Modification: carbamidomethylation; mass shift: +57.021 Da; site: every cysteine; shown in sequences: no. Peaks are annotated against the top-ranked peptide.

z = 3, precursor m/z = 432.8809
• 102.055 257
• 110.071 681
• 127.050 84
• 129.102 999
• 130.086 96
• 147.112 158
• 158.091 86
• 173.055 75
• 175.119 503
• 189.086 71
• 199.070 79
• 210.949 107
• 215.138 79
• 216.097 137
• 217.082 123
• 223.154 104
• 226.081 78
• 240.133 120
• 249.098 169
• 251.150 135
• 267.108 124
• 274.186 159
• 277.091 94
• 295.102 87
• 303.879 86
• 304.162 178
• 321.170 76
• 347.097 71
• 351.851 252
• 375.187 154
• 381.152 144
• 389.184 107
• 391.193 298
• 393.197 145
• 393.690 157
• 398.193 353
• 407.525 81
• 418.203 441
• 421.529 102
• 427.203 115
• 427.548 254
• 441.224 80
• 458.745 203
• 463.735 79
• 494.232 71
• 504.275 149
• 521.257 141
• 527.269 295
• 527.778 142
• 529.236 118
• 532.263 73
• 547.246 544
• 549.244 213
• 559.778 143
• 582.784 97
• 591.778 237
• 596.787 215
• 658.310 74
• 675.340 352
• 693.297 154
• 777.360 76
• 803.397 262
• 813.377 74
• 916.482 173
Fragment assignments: 110.071: immonium H | 547.246: y(4) | 175.119: y(1) | 418.203: y(3) | 675.340: y(5) | 527.269: y(8)++ | 803.397: y(6) | 102.055: immonium E | 351.851: y(8)+++ | 458.745: y(7)++ | 304.162: y(2) | 916.482: y(7) | 249.098: internal-EH-H2O | 393.690: y(6)-NH3++ | 393.197: y(6)-H2O++ | 381.152: b(3) | 216.097: a(2) | 251.150: internal-HL | 267.108: internal-EH | 529.236: y(4)-H2O | 427.203: p-NH3+++ | 223.154: internal-HL-CO | 582.784: y(9)-H2O++ | 158.091: y(1)-NH3 | 226.081: b(2)-H2O | 658.310: y(5)-NH3 | 494.232: b(4)
Rank 1: NEHLQKENER
Est. probability: 0.99
Modified residues: none
Calculated monoisotopic mass: 1295.6218 Da
Precursor mass error: -0.7 ppm
Explained intensity: 51%
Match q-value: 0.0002
Protein match: DNA repair protein XRCC4 (XRCC4, Q13426)
Residues: 141-150
Precursor neutral mass: 1295.621 Da
Residues whose order the peaks leave open: N1-E2

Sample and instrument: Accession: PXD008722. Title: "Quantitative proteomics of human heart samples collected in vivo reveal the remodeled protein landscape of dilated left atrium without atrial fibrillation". Sample source (organism): Homo sapiens. Conditions of this sample: material: right atrium biopsy; clinical group: mitral valve regurgitation; fraction: 2. Proteolysis: trypsin. The spectra come from Q Exactive, and fragmentation was by HCD.